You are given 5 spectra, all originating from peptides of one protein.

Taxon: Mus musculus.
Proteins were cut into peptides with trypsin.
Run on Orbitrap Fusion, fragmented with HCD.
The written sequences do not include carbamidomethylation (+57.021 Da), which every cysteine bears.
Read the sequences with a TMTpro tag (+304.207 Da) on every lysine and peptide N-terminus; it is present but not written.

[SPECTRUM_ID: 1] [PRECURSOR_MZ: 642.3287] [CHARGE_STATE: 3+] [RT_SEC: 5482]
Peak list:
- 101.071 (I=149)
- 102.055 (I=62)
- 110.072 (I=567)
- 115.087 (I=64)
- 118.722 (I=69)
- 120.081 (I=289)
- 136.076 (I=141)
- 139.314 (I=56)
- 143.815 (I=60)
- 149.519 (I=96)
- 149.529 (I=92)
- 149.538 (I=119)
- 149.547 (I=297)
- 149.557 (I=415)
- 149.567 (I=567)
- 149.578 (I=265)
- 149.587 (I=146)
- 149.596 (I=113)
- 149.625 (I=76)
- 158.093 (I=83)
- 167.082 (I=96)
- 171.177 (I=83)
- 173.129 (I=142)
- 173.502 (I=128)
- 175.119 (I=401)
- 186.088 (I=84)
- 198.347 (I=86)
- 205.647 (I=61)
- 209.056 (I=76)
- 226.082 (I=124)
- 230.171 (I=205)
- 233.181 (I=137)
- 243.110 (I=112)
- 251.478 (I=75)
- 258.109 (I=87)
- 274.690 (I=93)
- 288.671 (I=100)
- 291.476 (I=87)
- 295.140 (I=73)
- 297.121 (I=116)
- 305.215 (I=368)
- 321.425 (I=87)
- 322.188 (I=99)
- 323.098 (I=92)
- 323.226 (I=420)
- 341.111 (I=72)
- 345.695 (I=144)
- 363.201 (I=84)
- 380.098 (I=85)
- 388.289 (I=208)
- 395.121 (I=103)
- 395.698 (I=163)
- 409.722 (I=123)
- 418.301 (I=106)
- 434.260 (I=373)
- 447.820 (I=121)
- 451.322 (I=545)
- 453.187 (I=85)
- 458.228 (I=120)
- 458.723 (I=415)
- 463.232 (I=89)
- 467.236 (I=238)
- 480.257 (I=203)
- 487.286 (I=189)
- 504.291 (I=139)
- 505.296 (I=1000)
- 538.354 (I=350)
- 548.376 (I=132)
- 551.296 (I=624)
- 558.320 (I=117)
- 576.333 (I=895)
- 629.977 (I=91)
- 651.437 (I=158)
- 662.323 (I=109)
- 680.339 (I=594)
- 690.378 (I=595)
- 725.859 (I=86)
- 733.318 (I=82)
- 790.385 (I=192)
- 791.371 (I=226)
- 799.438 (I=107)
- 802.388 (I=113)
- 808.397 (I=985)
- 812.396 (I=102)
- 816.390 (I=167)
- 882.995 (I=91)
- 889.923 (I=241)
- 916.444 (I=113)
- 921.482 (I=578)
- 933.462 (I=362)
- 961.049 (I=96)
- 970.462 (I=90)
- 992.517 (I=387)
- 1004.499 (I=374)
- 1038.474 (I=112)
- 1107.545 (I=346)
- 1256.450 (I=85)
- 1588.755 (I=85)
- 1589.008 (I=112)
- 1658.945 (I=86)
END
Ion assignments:
175.119	y1
322.188	y2
480.257	y4
551.296	y5
680.339	y6
808.397	y7
921.482	y8
992.517	y9
1107.545	y10
434.260	b1
505.296	b2
576.333	b3
690.378	b4
933.462	b6
1004.499	b7
158.093	y1-17
463.232	y4-17
662.323	y6-18
790.385	y7-18
791.371	y7-17
395.698	y7-18^2+
487.286	b2-18
558.320	b3-18
916.444	b6-17
186.088	int AN
243.110	int NQ
258.109	int QE
101.071	imm(Q)
102.055	imm(E)
120.081	imm(F)
305.215	whole tag
Leading candidate: EAANQDALQEAGTFR
How sure: 99%

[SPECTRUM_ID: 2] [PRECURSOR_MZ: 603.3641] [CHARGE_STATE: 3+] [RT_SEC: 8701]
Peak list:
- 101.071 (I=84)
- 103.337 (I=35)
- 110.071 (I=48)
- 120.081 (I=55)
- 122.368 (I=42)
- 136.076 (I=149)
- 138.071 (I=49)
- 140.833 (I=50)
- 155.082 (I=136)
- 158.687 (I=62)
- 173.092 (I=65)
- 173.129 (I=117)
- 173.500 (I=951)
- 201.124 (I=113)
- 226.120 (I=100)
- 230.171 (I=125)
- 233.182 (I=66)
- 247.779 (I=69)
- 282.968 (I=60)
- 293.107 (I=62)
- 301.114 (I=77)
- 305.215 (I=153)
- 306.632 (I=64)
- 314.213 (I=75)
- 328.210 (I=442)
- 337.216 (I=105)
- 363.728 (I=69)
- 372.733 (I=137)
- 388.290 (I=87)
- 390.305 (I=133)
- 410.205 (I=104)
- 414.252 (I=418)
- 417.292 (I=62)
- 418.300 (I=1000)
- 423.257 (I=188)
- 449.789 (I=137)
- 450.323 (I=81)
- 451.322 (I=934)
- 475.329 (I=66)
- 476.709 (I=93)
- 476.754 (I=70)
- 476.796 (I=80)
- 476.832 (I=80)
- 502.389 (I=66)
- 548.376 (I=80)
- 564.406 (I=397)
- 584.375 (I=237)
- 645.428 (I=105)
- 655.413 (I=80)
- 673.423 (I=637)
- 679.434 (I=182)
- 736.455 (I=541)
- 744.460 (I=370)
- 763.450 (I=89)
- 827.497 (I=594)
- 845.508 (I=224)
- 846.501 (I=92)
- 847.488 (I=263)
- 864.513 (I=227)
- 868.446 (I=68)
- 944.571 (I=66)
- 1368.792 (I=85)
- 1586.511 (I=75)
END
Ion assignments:
451.322	y1
564.406	y2
679.434	y3
736.455	y4
864.513	y5
418.300	b1
673.423	b4
744.460	b5
845.508	b6
944.571	b7
846.501	y5-18
847.488	y5-17
584.375	b3-18
655.413	b4-18
827.497	b6-18
390.305	a1
645.428	a4
155.082	int AT-18
173.092	int AT
173.129	int TV-28
201.124	int TV
301.114	int QGD
101.071	imm(Q)
305.215	whole tag
Leading candidate: LPSAATVQGDLK
How sure: 99%

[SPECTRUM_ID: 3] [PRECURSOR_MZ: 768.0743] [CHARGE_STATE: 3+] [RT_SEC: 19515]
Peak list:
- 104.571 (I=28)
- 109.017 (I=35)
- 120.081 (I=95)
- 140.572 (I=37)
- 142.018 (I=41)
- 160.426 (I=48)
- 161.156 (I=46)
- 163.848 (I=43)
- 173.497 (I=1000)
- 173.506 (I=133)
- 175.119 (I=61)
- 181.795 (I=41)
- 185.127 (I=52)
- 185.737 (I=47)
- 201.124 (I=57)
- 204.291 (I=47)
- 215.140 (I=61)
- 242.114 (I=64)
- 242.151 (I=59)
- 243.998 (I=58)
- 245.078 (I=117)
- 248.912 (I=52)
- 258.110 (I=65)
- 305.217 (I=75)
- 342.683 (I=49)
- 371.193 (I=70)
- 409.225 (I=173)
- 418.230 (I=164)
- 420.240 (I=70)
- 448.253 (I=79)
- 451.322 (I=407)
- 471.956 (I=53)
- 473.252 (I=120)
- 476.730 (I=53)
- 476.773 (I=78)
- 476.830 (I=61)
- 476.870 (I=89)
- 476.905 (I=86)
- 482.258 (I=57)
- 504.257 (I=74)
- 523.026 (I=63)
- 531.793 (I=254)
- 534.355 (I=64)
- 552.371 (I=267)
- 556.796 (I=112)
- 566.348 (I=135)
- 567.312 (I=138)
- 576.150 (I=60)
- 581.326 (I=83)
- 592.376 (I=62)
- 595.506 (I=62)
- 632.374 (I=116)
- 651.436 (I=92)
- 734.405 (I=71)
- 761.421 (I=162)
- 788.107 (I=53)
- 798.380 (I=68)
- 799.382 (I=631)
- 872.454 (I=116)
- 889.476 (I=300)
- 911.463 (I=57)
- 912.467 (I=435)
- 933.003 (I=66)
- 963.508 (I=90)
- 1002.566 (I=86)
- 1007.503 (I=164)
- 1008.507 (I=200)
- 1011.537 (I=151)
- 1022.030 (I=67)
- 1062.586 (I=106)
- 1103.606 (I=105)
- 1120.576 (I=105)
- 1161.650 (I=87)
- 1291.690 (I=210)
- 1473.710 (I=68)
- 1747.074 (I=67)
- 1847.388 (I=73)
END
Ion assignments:
175.119	y1
448.253	y4
632.374	y6
761.421	y7
889.476	y8
1002.566	y9
1103.606	y10
1291.690	y12
799.382	b4
912.467	b5
1011.537	b6
872.454	y8-17
371.193	int LQE
305.217	whole tag
Leading candidate: SYEDLVTSTLQEALATTR
How sure: 99%

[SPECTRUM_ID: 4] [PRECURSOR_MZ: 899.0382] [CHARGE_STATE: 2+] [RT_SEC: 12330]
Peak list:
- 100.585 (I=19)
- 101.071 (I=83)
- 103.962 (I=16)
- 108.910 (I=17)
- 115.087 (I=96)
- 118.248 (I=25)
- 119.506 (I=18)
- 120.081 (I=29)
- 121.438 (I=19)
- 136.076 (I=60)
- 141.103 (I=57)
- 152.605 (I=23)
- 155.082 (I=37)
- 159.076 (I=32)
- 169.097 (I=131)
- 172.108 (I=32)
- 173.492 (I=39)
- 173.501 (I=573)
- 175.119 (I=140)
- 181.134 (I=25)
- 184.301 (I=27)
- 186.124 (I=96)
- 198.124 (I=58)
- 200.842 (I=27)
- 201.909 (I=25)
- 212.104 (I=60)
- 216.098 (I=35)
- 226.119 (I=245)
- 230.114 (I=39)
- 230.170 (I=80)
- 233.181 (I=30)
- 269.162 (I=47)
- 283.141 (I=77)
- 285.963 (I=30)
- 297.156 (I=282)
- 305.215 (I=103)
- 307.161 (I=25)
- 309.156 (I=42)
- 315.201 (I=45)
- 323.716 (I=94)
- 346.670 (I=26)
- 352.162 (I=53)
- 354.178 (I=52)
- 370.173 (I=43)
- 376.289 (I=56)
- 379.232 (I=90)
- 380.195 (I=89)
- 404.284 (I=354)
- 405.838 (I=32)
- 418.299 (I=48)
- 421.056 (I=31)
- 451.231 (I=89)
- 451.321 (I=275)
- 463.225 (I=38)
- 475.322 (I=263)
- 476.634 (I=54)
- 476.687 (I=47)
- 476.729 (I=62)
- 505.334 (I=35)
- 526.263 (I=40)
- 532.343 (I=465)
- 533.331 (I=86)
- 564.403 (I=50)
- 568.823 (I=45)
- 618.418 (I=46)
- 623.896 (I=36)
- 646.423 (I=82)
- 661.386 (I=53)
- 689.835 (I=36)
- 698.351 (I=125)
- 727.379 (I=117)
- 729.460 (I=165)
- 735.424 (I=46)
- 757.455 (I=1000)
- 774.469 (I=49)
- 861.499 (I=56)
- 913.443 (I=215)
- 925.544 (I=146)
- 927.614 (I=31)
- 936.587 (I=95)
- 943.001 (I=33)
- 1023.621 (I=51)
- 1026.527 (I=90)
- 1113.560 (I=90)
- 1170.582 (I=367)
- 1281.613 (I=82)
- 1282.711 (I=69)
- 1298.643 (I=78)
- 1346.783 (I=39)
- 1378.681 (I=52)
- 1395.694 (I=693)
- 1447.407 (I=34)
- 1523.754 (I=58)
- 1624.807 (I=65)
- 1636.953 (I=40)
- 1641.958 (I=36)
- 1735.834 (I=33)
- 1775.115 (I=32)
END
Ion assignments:
451.321	y1
564.403	y2
936.587	y5
1023.621	y6
418.299	b1
533.331	b2
661.386	b3
774.469	b4
861.499	b5
1346.783	b9
505.334	a2
101.071	imm(Q)
120.081	imm(F)
305.215	whole tag
Leading candidate: LDQISPQFIK
How sure: 99%

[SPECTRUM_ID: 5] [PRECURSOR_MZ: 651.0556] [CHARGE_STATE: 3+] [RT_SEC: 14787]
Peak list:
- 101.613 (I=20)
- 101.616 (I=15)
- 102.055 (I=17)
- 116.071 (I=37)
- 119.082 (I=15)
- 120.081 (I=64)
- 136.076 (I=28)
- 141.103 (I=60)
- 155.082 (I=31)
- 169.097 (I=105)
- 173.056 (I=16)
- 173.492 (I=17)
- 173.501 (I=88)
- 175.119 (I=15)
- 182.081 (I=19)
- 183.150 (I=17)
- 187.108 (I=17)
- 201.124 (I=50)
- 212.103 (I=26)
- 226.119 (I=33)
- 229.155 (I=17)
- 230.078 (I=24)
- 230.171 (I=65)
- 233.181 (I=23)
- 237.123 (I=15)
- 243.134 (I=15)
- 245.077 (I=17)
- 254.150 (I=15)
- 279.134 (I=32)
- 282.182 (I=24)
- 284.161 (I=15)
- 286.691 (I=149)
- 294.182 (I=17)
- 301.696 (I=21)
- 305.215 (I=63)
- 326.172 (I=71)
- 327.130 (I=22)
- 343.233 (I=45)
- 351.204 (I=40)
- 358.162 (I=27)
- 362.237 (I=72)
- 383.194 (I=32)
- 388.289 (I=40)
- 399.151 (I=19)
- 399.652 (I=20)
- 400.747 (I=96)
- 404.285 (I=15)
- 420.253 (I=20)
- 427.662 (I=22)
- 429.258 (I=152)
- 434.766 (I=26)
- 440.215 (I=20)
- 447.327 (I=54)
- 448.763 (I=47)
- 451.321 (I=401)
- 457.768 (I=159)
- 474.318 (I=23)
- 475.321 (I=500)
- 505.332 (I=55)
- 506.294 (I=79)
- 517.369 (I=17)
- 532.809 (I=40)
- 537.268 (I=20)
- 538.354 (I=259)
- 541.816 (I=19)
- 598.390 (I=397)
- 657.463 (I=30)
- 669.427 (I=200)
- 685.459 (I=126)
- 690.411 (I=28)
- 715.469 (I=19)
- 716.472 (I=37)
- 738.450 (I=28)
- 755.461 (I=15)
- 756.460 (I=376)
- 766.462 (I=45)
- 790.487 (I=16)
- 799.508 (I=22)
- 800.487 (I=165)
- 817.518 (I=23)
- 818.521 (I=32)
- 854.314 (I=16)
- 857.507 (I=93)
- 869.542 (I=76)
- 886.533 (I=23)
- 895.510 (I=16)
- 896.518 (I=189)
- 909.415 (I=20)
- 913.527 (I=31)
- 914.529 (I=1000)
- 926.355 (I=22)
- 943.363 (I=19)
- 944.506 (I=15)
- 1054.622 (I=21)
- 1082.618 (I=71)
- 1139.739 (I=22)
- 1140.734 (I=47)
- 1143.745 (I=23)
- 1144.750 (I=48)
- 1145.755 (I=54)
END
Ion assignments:
451.321	y1
598.390	y2
669.427	y3
756.460	y4
869.542	y5
362.237	b1
475.321	b2
685.459	b4
800.487	b5
857.507	b6
914.529	b7
1082.618	b9
738.450	y4-18
896.518	b7-18
447.327	a2
657.463	a4
886.533	a7
1054.622	a9
141.103	int PA-28
155.082	int GP
169.097	int PA
173.056	int DG
201.124	int LS
212.103	int GGP
226.119	int GPA
230.078	int DGG
282.182	int PAL
326.172	int PLD
327.130	int DGGP
383.194	int PLDG
440.215	int PLDGG
537.268	int PLDGGP
120.081	imm(F)
305.215	whole tag
Leading candidate: GLPLDGGPALSAFK
How sure: 99%

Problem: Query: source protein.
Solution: E3 ubiquitin-protein ligase RNF213 (Rnf213, E9Q555).